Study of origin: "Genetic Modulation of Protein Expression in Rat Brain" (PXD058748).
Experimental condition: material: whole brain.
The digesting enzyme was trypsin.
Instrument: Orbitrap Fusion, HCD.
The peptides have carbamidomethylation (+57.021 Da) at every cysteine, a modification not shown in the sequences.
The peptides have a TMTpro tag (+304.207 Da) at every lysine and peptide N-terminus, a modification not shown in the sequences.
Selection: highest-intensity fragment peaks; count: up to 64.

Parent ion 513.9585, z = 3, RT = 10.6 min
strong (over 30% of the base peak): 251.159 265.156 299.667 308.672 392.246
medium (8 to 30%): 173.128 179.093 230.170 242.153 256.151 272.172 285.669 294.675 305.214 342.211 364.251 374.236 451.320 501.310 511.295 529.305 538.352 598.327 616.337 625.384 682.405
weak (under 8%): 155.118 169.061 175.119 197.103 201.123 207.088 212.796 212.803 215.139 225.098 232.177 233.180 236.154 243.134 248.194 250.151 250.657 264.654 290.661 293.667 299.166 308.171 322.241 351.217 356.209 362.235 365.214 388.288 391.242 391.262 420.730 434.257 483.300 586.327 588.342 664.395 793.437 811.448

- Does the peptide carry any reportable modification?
  Nope.

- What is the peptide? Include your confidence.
  SHSLEGSSK (99%)

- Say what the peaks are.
  173.128: SL-CO internal
197.103: HS-CO internal
201.123: SL internal
207.088: HS-H2O internal
215.139: LE-CO internal
225.098: HS internal
243.134: LE internal
256.151: b(2)-H2O^2
265.156: b(2)^2
299.667: b(3)-H2O^2
305.214: whole tag
308.672: b(3)^2
356.209: b(4)-H2O^2
364.251: a(1)
365.214: b(4)^2
392.246: b(1)
420.730: b(5)-H2O^2
451.320: y(1)
501.310: a(2)
511.295: b(2)-H2O
529.305: b(2)
538.352: y(2)
588.342: a(3)
598.327: b(3)-H2O
616.337: b(3)
625.384: y(3)
664.395: y(4)-H2O
682.405: y(4)
793.437: y(5)-H2O
811.448: y(5)

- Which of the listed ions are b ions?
  b1, b2, b3 and b4.

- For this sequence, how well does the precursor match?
  Theory gives m/z 513.9589; the error is then -0.8 ppm.

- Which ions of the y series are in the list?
  y1, y2, y3, y4 and y5.